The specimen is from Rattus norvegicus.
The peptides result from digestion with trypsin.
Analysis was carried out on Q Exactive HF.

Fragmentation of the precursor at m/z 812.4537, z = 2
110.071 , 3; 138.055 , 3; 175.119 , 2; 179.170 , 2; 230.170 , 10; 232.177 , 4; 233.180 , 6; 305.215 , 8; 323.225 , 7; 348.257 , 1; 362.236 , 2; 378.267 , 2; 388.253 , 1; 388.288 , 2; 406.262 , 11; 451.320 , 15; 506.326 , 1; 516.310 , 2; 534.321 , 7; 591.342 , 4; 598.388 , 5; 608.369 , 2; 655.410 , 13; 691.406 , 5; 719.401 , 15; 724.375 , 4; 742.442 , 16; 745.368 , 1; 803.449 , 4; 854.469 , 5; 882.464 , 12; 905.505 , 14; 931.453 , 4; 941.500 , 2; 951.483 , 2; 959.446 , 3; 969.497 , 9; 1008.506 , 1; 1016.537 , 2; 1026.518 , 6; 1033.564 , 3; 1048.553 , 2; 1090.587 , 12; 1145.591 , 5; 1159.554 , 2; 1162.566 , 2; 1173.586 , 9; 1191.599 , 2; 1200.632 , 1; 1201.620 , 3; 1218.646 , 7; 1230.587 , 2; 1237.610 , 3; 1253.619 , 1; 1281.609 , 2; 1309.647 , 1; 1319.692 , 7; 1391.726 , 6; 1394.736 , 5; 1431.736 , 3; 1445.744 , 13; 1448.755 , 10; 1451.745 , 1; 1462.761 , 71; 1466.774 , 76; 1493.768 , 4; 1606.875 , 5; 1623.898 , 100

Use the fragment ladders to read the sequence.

The neutral mass of the precursor (m/z 812.4537, 2+) is 1622.893 Da.

y series, reading in from the C-terminus, initial value water plus a proton (19.018):
y1 451.320: +432.302 = K(+304.21)
y2 598.388: +147.068 = F
y3 655.410: +57.022 = G
y4 742.442: +87.032 = S
y5 905.505: +163.063 = Y
y6 1033.564: +128.059 = Q
y7 1090.587: +57.023 = G
y8 1218.646: +128.059 = Q
Intact peptide (MH+) less the final y ion: 405.25 = T with the terminal +304.21

b ladder (N-terminus first), start = proton (1.007):
b1 406.262: +405.255 = T with the terminal +304.21
b2 534.321: +128.059 = Q
b3 591.342: +57.021 = G
b4 719.401: +128.059 = Q
b5 882.464: +163.063 = Y
b6 969.497: +87.033 = S
b7 1026.518: +57.021 = G
b8 1173.586: +147.068 = F
From: last b ion; to: whole peptide (MH+ - H2O); difference: 432.30 = K(+304.21)

Matched to (tmtpro)-TQGQYSGFK(tmtpro), 1622.891 Da calc.

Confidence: 99%
Fragment ions: 451.320 -> y1 | 598.388 -> y2 | 655.410 -> y3 | 742.442 -> y4 | 905.505 -> y5 | 1033.564 -> y6 | 1090.587 -> y7 | 1218.646 -> y8 | 406.262 -> b1 | 534.321 -> b2 | 591.342 -> b3 | 719.401 -> b4 | 882.464 -> b5 | 969.497 -> b6 | 1026.518 -> b7 | 1173.586 -> b8 | 1016.537 -> y6-NH3 | 1200.632 -> y8-H2O | 1201.620 -> y8-NH3 | 516.310 -> b2-H2O | 951.483 -> b6-H2O | 1008.506 -> b7-H2O | 378.267 -> a1 | 506.326 -> a2 | 691.406 -> a4 | 854.469 -> a5 | 941.500 -> a6 | 1145.591 -> a8 | 803.449 -> prec-H2O++ | 1623.898 -> prec | 305.215 -> intact tag